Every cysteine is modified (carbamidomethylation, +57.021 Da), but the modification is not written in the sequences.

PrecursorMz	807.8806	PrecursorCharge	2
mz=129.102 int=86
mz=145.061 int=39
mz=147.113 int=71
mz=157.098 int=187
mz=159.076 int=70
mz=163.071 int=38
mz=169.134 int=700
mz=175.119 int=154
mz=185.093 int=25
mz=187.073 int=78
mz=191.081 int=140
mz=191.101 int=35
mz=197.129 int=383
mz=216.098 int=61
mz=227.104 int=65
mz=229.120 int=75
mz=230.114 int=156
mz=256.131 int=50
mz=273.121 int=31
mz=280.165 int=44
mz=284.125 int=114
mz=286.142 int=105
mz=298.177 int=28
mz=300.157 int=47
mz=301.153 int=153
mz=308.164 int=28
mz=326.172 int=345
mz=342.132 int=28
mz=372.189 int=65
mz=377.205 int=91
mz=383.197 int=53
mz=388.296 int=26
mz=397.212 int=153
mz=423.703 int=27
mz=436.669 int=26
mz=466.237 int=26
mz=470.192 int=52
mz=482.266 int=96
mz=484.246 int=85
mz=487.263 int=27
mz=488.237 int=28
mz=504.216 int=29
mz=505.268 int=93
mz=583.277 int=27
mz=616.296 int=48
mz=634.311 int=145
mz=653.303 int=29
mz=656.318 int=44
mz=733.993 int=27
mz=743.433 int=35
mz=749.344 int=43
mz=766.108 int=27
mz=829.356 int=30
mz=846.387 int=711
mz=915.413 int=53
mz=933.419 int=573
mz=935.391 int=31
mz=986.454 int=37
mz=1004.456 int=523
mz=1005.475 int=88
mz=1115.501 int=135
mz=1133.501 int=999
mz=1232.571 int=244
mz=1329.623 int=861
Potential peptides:
#1 VGEPVEASPDEQTEK	0.99
Mods: none | Chemical formula: C67H107N17O29 | Calculated mass: 1613.7421 Da | Error: +2.8 ppm | Explained intensity: 87% | Backbone bonds with an ion: 12 of 14
Peak identities:
y_10: 1133.501
y_12: 1329.623
y_7: 846.387
int PV-CO: 169.134
y_8: 933.419
y_9: 1004.456
int PV: 197.129
int EPV: 326.172
y_11: 1232.571
b_2: 157.098
int QT: 230.114
int PVEA: 397.212
y_5: 634.311
y_10-H2O: 1115.501
int GEP: 284.125
b_3: 286.142
b_5: 482.266
y_4: 505.268
y_3: 377.205
a_2: 129.102
int PVEAS: 484.246
int GE: 187.073
int VE: 229.120
y_1: 147.113
int AS: 159.076
int EP: 227.104
b_4: 383.197
y_8-H2O: 915.413
int PDEQ: 470.192
int ASP: 256.131
y_5-H2O: 616.296
int VEA: 300.157
y_12-H2O++: 656.318
y_6: 749.344
y_9-H2O: 986.454
y_7-NH3: 829.356
int PDE: 342.132
int EPV-H2O: 308.164
y_4-NH3: 488.237
y_7++: 423.703
int SP: 185.093

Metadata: Source organism: Streptomyces rimosus subsp. rimosus. The sample: material: cells. Proteins were digested with trypsin. MS/MS acquired on Q Exactive HF. Peaks come from MaxQuant's processed lists, in which most multiply charged fragments are given as 1+.